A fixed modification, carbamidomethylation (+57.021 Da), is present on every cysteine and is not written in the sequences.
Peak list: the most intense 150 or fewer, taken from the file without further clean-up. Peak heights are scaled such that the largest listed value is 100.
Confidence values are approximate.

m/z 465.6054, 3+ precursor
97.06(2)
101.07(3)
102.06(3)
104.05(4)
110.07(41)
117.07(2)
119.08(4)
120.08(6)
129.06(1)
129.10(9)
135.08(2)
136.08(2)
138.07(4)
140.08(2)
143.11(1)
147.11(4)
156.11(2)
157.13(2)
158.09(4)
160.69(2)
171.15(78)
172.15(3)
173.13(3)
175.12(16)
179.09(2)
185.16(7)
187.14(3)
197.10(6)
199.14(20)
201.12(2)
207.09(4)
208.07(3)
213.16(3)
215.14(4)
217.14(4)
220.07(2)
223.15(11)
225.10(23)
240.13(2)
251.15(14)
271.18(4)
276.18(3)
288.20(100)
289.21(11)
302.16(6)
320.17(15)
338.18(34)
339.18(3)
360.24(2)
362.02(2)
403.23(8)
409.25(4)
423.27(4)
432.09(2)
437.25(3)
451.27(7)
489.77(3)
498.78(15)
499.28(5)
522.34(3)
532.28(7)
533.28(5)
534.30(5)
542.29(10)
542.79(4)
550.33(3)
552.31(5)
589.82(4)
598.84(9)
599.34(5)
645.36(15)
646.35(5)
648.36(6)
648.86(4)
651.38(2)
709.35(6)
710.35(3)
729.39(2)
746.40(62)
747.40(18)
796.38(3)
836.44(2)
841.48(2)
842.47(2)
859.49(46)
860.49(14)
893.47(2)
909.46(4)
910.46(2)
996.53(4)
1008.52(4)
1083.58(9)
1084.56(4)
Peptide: VVLSHLTLEDLR (0.99)
PTMs: none | Chemical formula: C62H107N17O19 | Theoretical neutral mass: 1393.7929 Da | Backbone bonds with an ion: 11 of 11 | From protein: Ethanolamine ammonia-lyase large subunit (eutB, E6MIA1) | Residues: 49-60 | Observed mass: 1393.794 Da
Marked peaks:
175.12: y1
288.20: y2
403.23: y3
532.28: y4
645.36: y5
746.40: y6
859.49: y7
996.53: y8
498.78: y8(2+)
1083.58: y9
542.29: y9(2+)
598.84: y10(2+)
648.36: y11(2+)
199.14: b2
158.09: y1-NH3
271.18: y2-NH3
729.39: y6-NH3
841.48: y7-H2O
842.47: y7-NH3
489.77: y8-H2O(2+)
589.82: y10-H2O(2+)
423.27: b8-H2O(2+)
171.15: a2
173.13: int(LS-CO)
185.16: int(VL-CO)
187.14: int(LT-CO)
197.10: int(SH-CO)
201.12: int(LS)
207.09: int(SH-H2O)
213.16: int(VL)
215.14: int(LT)
223.15: int(HL-CO)
225.10: int(SH)
251.15: int(HL)
320.17: int(LSH-H2O)
338.18: int(LSH)
437.25: int(VLSH)
451.27: int(LSHL)
102.06: immonium E
110.07: immonium H
172.15: a2 M+1
289.21: y2 M+1
339.18: int(LSH) M+1
499.28: y8(2+) M+1
533.28: y4 M+1
542.79: y9(2+) M+1
599.34: y10(2+) M+1
648.86: y11(2+) M+1
747.40: y6 M+1
860.49: y7 M+1

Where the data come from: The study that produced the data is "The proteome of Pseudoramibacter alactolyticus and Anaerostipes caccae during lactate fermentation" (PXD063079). Species in the dataset: Anaerostipes caccae and Pseudoramibacter alactolyticus. Recorded for this sample: material: cells; time: mid-exponential phase. Digest: trypsin. Spectra were acquired by HCD fragmentation; the instrument was Q Exactive.